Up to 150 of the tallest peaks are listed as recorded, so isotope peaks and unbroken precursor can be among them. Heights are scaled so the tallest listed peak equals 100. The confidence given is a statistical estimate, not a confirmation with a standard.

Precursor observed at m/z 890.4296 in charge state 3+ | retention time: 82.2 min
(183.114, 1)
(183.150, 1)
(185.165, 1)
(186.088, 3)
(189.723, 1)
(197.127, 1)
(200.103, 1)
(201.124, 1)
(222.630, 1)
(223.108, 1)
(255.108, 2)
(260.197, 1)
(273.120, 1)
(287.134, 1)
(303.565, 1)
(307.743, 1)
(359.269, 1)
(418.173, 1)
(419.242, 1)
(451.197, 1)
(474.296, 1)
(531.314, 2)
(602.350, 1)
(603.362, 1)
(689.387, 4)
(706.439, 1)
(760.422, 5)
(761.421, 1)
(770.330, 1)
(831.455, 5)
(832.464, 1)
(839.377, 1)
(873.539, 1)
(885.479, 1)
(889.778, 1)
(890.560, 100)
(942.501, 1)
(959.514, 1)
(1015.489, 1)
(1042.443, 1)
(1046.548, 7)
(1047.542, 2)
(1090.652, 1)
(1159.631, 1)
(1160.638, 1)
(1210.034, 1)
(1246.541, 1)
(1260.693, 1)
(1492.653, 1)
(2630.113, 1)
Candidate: NASYSDSGLFGFYTISQAASAGDVIK
How sure: almost certain, 99%
PTMs: none | Molecular formula: C119H177N29O41 | Monoisotopic mass: 2668.2657 Da | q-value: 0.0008 | Neutral mass: 2668.267 Da | Cleavage: one end was not made by the enzyme | Residues the ladder does not order: N1-A2, Y4-F10, G11-F12, I25-K26
Peak identities: internal IS-H2O at 183.11; b2 at 186.09; internal QA at 200.10; internal IS at 201.12; b3-H2O at 255.11; y2 at 260.20; b3 at 273.12; internal SQA at 287.13; y3 at 359.27; b4-H2O at 418.17; y4 at 474.30; y5 at 531.31; y6 at 602.35; y7 at 689.39; y8 at 760.42; y8+i at 761.42; y9 at 831.46; y9+i at 832.46; y10-NH3 at 942.50; y10 at 959.51; b10 at 1042.44; y11 at 1046.55; y12 at 1159.63; y12+i at 1160.64; b12 at 1246.54; y13 at 1260.69; b14-H2O at 1492.65

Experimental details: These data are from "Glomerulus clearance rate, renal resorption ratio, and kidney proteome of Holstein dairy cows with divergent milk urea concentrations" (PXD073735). Species: Bos taurus. The sample: strain: German Holstein; material: kidney cortex and medulla; medium: total mixed ration, 15% crude protein. The proteins underwent trypsin digestion. Instrument = Q Exactive HF.